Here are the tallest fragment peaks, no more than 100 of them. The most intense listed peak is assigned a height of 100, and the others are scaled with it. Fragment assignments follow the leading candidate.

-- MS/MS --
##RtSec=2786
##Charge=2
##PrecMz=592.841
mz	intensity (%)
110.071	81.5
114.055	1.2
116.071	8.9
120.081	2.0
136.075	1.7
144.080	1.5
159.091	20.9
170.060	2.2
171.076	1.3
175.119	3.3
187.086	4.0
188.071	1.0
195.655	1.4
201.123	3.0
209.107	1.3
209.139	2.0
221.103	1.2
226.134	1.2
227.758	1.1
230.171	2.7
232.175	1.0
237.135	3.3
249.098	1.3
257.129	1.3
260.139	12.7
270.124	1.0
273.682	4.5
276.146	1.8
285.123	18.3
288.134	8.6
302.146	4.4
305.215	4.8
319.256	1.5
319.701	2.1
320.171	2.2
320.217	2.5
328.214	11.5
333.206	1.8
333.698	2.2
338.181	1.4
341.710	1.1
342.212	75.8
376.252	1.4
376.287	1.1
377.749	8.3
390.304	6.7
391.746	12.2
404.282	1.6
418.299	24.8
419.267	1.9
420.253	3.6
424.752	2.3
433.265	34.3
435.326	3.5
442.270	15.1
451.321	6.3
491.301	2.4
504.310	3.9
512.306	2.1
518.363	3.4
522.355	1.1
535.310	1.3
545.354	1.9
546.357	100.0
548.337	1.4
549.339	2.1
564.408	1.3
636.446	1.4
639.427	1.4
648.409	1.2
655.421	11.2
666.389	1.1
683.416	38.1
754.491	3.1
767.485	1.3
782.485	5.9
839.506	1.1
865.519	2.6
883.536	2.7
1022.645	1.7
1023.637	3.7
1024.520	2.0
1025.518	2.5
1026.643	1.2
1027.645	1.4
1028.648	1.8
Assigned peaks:
ion	m/z
immonium H	110.071
y1	116.071
immonium W	159.091
int(VT)	201.123
int(HV-CO)	209.139
int(HV)	237.135
int(TW-CO)	260.139
int(TW-H2O)	270.124
int(TW)	288.134
whole tag	305.215
int(HVT-H2O)	320.171
int(HVT)	338.181
a1	390.304
b4++	391.746
b1	418.299
b5-H2O++	433.265
b5++	442.270
a2	518.363
b6++	535.310
b2	546.357
a3	655.421
b3-NH3	666.389
b3	683.416
a4	754.491
b4	782.485
b5-H2O	865.519
b5	883.536
ID: [TMTpro]-IQHVTWP (0.95)
Modifications: a TMTpro tag on the N-terminus
Molecular formula: C50[13C]7H86N12[15N]2O13
Intensity explained: 65%
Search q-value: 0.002
Protein match: Ashwin (C2orf49, Q9BVC5)
Protein positions: 226-232
Species: Homo sapiens
Order not fixed by the main ion series: none

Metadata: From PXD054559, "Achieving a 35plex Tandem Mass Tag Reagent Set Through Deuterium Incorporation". The sample originates from Homo sapiens. Recorded for this sample: material: cells. The peptides result from digestion with trypsin. Fragmentation mode: HCD.